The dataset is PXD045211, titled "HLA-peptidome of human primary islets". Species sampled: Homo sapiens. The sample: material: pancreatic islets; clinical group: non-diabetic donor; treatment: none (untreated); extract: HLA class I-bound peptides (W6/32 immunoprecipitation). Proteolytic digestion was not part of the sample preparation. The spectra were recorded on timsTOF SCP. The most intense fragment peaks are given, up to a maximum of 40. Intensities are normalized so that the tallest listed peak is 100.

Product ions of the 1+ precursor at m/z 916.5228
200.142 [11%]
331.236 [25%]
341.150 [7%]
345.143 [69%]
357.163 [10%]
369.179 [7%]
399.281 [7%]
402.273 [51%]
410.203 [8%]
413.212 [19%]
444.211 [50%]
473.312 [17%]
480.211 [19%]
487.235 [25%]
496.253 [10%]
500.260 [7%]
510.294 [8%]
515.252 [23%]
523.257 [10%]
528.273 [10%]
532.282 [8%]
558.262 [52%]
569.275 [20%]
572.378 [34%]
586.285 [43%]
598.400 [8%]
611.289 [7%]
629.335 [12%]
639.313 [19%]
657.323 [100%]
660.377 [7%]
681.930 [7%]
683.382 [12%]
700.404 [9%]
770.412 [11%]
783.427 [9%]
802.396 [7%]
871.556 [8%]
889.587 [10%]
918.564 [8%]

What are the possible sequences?
SEQVAAALK
Match confidence: 99%

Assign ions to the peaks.
331.236 = y(3) | 345.143 = b(3) | 402.273 = y(4) | 444.211 = b(4) | 473.312 = y(5) | 515.252 = b(5) | 572.378 = y(6) | 586.285 = b(6) | 629.335 = a(7) | 639.313 = b(7)-H2O | 657.323 = b(7) | 770.412 = b(8)

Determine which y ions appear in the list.
y3, y4, y5 and y6.

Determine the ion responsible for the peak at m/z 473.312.
The peak at m/z 473.312 is the ion y(5), which here means the last 5 residues (AAALK), charge 1+.

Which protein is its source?
Transcription factor JunD (JUND, P17535), residues 55 to 63.

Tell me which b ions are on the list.
b3, b4, b5, b6, b7 and b8.